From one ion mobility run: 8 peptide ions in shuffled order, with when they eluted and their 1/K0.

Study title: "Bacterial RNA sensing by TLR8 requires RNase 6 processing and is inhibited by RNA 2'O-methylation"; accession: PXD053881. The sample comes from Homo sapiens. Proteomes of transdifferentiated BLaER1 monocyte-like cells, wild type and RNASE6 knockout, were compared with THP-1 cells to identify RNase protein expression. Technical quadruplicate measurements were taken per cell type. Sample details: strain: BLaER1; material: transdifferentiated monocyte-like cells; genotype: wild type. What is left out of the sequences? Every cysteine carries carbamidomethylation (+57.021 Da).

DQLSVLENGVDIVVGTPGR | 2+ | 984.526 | 86.9 min | 1.152
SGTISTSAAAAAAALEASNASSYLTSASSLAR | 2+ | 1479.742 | 87.1 min | 1.441
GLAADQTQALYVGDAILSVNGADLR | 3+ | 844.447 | 86.8 min | 1.104
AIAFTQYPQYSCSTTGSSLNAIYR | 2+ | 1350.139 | 72.9 min | 1.368
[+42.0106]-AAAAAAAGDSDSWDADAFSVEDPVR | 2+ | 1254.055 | 84.2 min | 1.366
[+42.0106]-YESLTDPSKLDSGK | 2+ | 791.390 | 48.7 min | 1.031
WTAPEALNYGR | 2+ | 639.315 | 51.2 min | 0.941
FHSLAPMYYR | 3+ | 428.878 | 38.6 min | 0.736